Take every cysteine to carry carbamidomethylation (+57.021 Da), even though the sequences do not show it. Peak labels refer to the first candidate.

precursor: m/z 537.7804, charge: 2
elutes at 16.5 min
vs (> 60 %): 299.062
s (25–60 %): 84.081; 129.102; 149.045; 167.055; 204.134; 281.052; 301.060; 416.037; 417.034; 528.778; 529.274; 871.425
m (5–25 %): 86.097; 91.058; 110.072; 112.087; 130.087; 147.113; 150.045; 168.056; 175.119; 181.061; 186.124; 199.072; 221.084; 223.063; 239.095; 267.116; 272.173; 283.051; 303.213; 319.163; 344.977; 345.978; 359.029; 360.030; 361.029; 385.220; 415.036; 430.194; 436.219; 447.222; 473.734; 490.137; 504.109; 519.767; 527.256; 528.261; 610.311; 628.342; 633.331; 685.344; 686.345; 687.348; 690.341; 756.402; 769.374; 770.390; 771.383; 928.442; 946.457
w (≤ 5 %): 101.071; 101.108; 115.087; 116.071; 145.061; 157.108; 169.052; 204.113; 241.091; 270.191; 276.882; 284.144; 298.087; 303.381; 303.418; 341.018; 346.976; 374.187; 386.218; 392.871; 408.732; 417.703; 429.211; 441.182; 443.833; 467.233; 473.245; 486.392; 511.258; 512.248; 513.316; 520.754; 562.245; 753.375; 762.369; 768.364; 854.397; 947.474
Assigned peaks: {"147.11": "y1 +K", "204.13": "y2 +G", "319.16": "y3 +D", "447.22": "y4 +Q", "562.25": "y5 +D", "690.34": "y6 +K", "270.19": "b2 +RI", "385.22": "b3 +D", "513.32": "b4 +K", "628.34": "b5 +D", "756.40": "b6 +Q", "871.43": "b7 +D", "436.22": "b7 2+", "928.44": "b8 +G", "129.10": "y1-H2O", "130.09": "y1-NH3", "186.12": "y2-H2O", "429.21": "y4-H2O", "430.19": "y4-NH3", "854.40": "b7-NH3", "528.78": "parent-H2O 2+", "529.27": "parent-NH3 2+", "84.08": "imm(K-NH3)", "86.10": "imm(L/I)", "101.07": "imm(Q)", "101.11": "imm(K)", "112.09": "imm(R-NH3)"}
What it could be:
  RIDKDQDGK 0.99
PTMs: none
Monoisotopic mass: 1073.5465 Da
Precursor error: -0.3 ppm
Share of listed intensity explained: 35%
Bonds covered: 7 of 8
Residues whose order the peaks leave open: R1-I2

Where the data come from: Taxon: Homo sapiens. Protein cleavage by trypsin. The instrument in this experiment was Q Exactive HF; ions were fragmented by HCD.